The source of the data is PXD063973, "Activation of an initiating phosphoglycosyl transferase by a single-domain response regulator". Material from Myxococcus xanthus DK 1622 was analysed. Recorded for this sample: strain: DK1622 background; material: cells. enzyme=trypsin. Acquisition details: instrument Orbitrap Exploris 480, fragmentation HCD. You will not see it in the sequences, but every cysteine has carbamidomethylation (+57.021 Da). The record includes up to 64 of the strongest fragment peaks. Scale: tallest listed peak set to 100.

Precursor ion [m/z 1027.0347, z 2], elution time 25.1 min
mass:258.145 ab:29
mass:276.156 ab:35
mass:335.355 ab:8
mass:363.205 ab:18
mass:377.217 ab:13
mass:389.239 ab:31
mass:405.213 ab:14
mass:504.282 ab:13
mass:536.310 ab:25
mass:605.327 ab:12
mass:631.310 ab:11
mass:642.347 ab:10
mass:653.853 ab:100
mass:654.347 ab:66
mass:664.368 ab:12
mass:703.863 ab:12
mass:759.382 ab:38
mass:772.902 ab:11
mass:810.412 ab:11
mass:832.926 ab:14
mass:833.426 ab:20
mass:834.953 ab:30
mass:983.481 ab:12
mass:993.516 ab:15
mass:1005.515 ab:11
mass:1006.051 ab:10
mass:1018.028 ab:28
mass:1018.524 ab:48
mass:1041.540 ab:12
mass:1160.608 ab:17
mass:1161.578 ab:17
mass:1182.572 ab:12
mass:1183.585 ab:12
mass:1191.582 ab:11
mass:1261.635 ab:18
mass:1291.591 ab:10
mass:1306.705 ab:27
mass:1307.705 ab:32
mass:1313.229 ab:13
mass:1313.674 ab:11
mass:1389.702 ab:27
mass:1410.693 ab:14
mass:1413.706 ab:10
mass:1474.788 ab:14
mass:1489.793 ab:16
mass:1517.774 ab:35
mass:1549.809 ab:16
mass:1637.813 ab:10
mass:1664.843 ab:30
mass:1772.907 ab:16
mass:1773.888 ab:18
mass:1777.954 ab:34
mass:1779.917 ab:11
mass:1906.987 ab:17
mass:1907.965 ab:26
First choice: VAAYVLEREETQQFLEK, 99%
Modifications: none; Mass error: +1.0 ppm; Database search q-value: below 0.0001; Source protein: Nucleotide-binding protein MXAN_6564 (MXAN_6564, Q1CY37); Location: 210-226; Residues the ladder does not order: V1-Y4, L6-E10
Peak assignments: 1018.524 is parent-NH3^2, 759.382 is b13^2, 1517.774 is b13, 276.156 is y2, 389.239 is y3, 1664.843 is b14, 258.145 is y2-H2O, 1018.028 is parent-H2O^2, 1389.702 is b12, 536.310 is y4, 833.426 is b14^2+i, 1261.635 is b11, 1906.987 is b16, 1160.608 is b10, 1549.809 is y12, 405.213 is b4, 832.926 is b14^2, 377.217 is a4, 504.282 is b5, 664.368 is y5